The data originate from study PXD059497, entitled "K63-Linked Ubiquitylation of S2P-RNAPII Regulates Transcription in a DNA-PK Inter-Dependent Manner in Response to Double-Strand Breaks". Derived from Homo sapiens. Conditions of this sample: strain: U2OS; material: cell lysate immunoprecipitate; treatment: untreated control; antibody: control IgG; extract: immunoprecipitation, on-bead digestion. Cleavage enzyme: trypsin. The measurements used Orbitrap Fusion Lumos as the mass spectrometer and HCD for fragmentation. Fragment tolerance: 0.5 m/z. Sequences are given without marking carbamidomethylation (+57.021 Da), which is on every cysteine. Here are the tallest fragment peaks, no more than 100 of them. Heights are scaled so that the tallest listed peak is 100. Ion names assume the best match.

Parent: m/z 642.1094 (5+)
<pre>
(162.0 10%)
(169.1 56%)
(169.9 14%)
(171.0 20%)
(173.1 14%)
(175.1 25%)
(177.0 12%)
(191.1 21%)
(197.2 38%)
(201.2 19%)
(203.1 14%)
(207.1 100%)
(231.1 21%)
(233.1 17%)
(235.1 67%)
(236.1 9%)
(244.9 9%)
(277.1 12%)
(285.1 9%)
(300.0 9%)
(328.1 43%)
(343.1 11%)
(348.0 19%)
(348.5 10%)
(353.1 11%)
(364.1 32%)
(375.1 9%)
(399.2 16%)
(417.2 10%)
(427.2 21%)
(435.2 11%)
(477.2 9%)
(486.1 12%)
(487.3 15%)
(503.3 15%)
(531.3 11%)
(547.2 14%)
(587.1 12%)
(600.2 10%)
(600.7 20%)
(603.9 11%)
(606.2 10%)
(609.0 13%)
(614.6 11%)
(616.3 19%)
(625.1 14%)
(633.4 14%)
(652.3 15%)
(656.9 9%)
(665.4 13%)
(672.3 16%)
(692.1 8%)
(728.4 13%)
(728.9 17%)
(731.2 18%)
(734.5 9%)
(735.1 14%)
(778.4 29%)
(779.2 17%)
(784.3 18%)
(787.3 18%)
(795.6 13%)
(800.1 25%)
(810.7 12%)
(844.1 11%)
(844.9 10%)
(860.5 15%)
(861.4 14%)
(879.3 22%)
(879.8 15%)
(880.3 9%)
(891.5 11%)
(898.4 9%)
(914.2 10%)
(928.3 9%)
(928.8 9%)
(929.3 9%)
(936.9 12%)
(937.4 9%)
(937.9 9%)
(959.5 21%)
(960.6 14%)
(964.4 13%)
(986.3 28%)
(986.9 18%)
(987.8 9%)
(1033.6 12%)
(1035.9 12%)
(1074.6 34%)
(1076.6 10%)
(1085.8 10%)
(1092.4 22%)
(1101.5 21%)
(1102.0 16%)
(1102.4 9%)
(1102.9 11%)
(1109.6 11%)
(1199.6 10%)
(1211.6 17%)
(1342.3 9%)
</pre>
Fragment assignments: {"y1": 175.1, "y4": 487.3, "y5": 616.3, "y6": 731.2, "y7": 860.5, "y8": 959.5, "y9": 1074.6, "y10": 1211.6, "y15^2": 879.3, "y16^2": 936.9, "y19^2": 1101.5, "y21^2": 1199.6, "b2": 235.1, "b4": 435.2, "b4-18": 417.2, "a2": 207.1, "y8 13C": 960.6}
Best candidate: SFISM[Oxidation]EVPVMVVNGKDDMHDVEDELAKR, probability 70% / SFISMEVPVM[Oxidation]VVNGKDDMHDVEDELAKR, probability 25%
From protein: Gamma-adducin (ADD3, Q9UEY8); Location: 618-645; Protein's organism: Homo sapiens